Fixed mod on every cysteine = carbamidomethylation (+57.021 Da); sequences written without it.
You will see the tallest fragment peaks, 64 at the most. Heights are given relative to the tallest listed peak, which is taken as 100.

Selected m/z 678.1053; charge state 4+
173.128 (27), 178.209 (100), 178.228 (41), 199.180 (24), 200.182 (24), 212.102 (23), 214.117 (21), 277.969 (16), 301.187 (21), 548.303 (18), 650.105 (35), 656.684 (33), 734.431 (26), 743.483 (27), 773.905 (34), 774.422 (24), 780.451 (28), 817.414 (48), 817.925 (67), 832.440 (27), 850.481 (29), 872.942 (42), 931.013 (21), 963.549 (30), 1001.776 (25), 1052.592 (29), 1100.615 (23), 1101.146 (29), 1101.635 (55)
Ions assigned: 850.481: y7, 963.549: y8, 1100.615: y9, 773.905: y13++, 817.414: y14++, 872.942: y15-NH3++, 173.128: a2
Proposed sequence: SLK[GG]TQYLQSYGPEHLLTFSNLR, low
Neutral mass: 2708.392 Da

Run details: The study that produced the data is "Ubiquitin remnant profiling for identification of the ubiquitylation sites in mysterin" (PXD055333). Taxonomy: Homo sapiens. The enzyme used for digestion was trypsin. Measured on Orbitrap Fusion Lumos (HCD).